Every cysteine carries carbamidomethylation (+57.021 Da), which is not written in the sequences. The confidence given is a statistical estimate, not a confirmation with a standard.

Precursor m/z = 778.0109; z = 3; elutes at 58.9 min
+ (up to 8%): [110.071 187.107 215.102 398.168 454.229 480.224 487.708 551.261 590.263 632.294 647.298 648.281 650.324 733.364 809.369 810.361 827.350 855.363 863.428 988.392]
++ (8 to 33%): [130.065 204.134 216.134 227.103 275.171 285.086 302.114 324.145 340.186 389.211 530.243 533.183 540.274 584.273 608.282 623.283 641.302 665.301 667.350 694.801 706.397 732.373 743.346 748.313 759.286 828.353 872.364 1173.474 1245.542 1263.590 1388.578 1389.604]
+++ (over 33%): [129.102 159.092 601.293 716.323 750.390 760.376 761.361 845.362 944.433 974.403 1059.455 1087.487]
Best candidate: SKPGCSMPEIWDVEDPDNAGK
Posterior probability: 99%
Alternative assignments: none
Mods: only the fixed ones
Formula: C98H150N26O36S2
Calculated monoisotopic mass: 2331.0147 Da
Precursor error: -1.7 ppm
Explained intensity: 61%
Backbone bonds with an ion: 13 of 20
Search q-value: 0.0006
Precursor neutral mass: 2331.011 Da
Order taken from the database: S1-K2, P3-C5, S6-M7, V13-E14, P16-D17, G20-K21
Peak identities:
ion	m/z
y1-18	129.102
W immonium	159.092
y2-17	187.107
y2	204.134
int DV	215.102
b2	216.134
int PE	227.103
y3	275.171
int WD	302.114
int PEI	340.186
y4	389.211
int PDNA	398.168
b9^2+	487.708
b5	530.243
int PGCSM	533.183
y6-17	584.273
y6	601.293
y11^2+	623.283
b12^2+	694.801
y7	716.323
b7	748.313
b8-18	827.350
b8	845.362
y9	944.433
b9	974.403
y10	1059.455
b10	1087.487
y11	1245.542
b12	1388.578

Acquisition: Sample organism: Rattus norvegicus. Sample conditions: material: decellularized polycaprolactone fiber reinforced biotube. Digestion protease: trypsin. Instrument = Orbitrap Fusion; fragmentation = HCD.